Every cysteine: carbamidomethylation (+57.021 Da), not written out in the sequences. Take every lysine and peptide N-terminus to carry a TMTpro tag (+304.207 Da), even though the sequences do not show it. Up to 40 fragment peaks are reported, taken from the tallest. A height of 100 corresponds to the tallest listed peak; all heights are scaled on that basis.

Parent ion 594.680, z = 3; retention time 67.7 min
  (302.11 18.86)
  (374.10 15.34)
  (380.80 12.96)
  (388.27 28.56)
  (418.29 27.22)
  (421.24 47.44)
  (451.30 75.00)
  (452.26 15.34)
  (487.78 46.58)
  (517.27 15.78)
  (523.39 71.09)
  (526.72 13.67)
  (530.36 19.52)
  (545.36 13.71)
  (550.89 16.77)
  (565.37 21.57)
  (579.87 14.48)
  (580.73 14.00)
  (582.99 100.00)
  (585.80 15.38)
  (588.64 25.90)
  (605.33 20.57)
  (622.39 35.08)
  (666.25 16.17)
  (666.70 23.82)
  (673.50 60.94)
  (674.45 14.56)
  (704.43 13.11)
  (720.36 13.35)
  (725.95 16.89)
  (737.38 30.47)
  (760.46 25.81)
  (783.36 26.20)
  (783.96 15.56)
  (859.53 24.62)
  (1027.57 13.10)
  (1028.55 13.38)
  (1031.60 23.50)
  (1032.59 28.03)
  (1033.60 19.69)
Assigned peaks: 451.30 = y1 | 565.37 = y2 | 622.39 = y3 | 737.38 = y4 | 418.29 = b1 | 517.27 = b2 | 673.50 = b4 | 760.46 = b5 | 859.53 = b6 | 487.78 = b7 2+ | 523.39 = b8 2+ | 666.70 = b11 2+ | 720.36 = y4-NH3 | 421.24 = b6-H2O 2+ | 1027.57 = b8-H2O | 588.64 = parent-H2O 3+ | 452.26 = y1 M+1 | 674.45 = b4 M+1
Proposed peptide: LVGVSVDADGNK - 0.99
Modifications: only the fixed ones
Elemental formula: C65[13C]14H134N16[15N]4O25
Share of listed intensity explained: 55%
Cleavages seen: 10 of 11
Precursor neutral mass: 1781.018 Da

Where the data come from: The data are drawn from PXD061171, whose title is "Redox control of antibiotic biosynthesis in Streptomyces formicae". Organism(s): Streptomyces formicae. The sample: material: whole-cell biomass; medium: SFM agar; time: 5 days growth. enzyme=trypsin. Spectra from Orbitrap Eclipse, fragmentation method CID. Low-resolution MS/MS; allow 0.5 m/z on fragment masses.